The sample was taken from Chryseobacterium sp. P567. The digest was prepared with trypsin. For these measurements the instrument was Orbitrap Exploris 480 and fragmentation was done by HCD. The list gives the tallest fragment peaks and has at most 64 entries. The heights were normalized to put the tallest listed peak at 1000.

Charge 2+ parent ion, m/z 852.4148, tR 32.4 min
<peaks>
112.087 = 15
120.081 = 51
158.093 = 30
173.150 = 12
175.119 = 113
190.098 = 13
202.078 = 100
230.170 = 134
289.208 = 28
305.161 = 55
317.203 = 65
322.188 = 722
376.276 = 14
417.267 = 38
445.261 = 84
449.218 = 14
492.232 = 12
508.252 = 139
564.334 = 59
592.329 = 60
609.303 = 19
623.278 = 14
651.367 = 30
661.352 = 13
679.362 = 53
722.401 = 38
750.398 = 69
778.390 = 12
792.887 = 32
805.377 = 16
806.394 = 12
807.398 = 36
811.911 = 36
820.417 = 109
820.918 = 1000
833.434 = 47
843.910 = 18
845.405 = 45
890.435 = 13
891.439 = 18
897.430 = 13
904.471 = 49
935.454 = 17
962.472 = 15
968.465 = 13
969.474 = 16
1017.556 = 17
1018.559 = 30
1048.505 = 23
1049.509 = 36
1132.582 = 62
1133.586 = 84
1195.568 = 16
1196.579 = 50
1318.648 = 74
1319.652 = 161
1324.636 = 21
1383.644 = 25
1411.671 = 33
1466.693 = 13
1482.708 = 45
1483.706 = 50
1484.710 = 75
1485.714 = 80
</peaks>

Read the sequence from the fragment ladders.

The precursor ion (m/z 852.4148, charge 2+) has a neutral mass of 1702.815 Da.

With water plus a proton (19.018) as the starting point, the y ladder from the C-terminus reads:
y1 175.119: +156.101 = R
y2 322.188: +147.069 = F
y ion 508.252: +186.064 = a gap consistent with W, or A + D, or E + G
y ion 623.278: +115.026 = D
y ion 807.398: +184.120 = a gap consistent with A + L/I
Delta mass, final y ion to intact peptide (MH+): 896.42 = an unread stretch

For the b series, read from the N-terminus and start from a proton (1.007):
b1 317.203: +316.196 = S with the terminal +229.16
b2 445.261: +128.058 = Q
b3 592.329: +147.068 = F
b4 679.362: +87.033 = S
b5 750.398: +71.036 = A
b6 897.430: +147.032 = M(+15.99)
b7 968.465: +71.035 = A
b9 1196.579: +228.114 = a gap consistent with D + L/I, or E + V

From b 968.465, y 623.278 and the neutral mass: 113.09 = L/I

These steps get as far as [TMT6plex]-SQFSAM[Oxidation]ALD<gap 186.064>FR, leaving the gaps open. L stands for leucine or isoleucine, which have the same mass.

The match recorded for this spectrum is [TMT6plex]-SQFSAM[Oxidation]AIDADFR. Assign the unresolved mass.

- AD: calculated 186.064, observed 186.064
Total: 1702.819 Da calculated, 1702.815 Da from the precursor.

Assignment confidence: 0.99
Interpreted peaks:
175.12 y1
322.19 y2
508.25 y4
623.28 y5
807.40 y7
317.20 b1
445.26 b2
592.33 b3
679.36 b4
750.40 b5
897.43 b6
968.47 b7
1196.58 b9
158.09 y1-NH3
305.16 y2-NH3
890.44 y8-CH4SO
1048.51 y10-CH4SO
1195.57 y11-CH4SO
661.35 b4-H2O
833.43 b6-CH4SO
904.47 b7-CH4SO
1017.56 b8-CH4SO
1132.58 b9-CH4SO
1318.65 b11-CH4SO
289.21 a1
417.27 a2
564.33 a3
651.37 a4
722.40 a5
820.42 precursor-CH4SO 2+
843.91 precursor-NH3 2+
112.09 imm(R-NH3)
120.08 imm(F)
230.17 tag ion
1133.59 b9-CH4SO isotope